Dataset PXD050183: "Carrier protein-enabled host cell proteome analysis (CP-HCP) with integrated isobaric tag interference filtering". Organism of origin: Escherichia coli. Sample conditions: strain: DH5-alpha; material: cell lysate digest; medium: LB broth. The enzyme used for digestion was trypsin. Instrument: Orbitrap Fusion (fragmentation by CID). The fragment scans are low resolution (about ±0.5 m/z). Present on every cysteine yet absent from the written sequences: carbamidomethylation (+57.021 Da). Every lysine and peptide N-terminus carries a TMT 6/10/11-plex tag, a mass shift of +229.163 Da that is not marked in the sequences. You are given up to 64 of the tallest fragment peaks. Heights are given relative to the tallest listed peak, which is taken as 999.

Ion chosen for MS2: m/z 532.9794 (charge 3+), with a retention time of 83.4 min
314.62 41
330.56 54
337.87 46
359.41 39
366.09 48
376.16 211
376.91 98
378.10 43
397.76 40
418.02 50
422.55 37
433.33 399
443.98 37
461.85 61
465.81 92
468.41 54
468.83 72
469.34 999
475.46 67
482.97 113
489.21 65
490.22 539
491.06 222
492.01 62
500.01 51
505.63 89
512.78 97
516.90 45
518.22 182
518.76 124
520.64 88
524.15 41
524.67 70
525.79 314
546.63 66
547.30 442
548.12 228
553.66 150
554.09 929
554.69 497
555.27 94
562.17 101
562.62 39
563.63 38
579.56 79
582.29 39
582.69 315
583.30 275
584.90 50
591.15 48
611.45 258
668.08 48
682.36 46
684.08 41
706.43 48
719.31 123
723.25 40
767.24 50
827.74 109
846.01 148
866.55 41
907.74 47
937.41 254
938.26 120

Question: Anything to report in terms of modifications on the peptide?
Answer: Modifications to report: none.

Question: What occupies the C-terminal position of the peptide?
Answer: Lysine, K.

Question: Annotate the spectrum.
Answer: y_1 376.16 | y_2 433.33 | b_7^2 469.34 | y_8^2 489.21 | y_3 490.22 | y_3 iso1 491.06 | b_8^2 525.79 | y_4 547.30 | b_9^2 554.09 | b_10^2 582.69 | b_11^2 611.45 | b_5 767.24 | b_7 937.41 | b_7 iso1 938.26

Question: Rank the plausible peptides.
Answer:
1) DFGAFVAIGGGK [firm, 99%]

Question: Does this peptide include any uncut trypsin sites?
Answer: None present.

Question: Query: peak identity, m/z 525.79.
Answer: The peak at m/z 525.79 is the ion b_8^2, which here means the first 8 residues (DFGAFVAI), charge 2+.

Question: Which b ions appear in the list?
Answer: b5, b7, b8, b9, b10 and b11.